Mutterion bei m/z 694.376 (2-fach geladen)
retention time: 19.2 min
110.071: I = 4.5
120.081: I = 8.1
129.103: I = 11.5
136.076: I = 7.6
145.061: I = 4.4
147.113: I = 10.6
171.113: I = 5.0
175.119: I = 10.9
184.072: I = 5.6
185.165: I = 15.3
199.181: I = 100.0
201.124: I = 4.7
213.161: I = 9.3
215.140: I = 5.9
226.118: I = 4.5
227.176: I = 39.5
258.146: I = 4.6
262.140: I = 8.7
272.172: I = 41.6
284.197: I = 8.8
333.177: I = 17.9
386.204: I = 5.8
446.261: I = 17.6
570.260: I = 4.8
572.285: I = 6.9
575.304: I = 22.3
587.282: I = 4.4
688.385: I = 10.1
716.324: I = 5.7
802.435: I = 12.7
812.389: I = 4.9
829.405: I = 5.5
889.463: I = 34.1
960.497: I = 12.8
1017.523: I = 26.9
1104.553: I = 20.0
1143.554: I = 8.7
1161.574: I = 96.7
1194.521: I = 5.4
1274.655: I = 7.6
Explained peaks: y1 +K at 147.11, y2 +D at 262.14, y3 +A at 333.18, y4 +I at 446.26, y5 +E at 575.30, y6 +I at 688.39, y7 +N at 802.44, y8 +S at 889.46, y9 +A at 960.50, y10 +G at 1017.52, y11 +S at 1104.55, y12 +G at 1161.57, y13 +L at 1274.66, b2 +LL at 227.18, b3 +G at 284.20, y1-H2O at 129.10, y12-H2O²⁺ at 572.29, a2 at 199.18, GS internal at 145.06, LG internal at 171.11, LGS internal at 258.15, ASNI internal at 386.20
Interpretation: LLGSGASNIEIADK [0.99]
Mods: none
Formula: C59H102N16O22
Matched intensity: 75%
Protein match: Transcriptional regulator, LuxR family (VC_A0952, Q9KKZ8)

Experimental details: The sample comes from Vibrio cholerae O1 biovar El Tor str. N16961. Recorded for this sample: strain: N16961; material: membrane fraction; fraction: gel band 10. Protease for the digest: trypsin. Acquisition instrument: Orbitrap Fusion Lumos.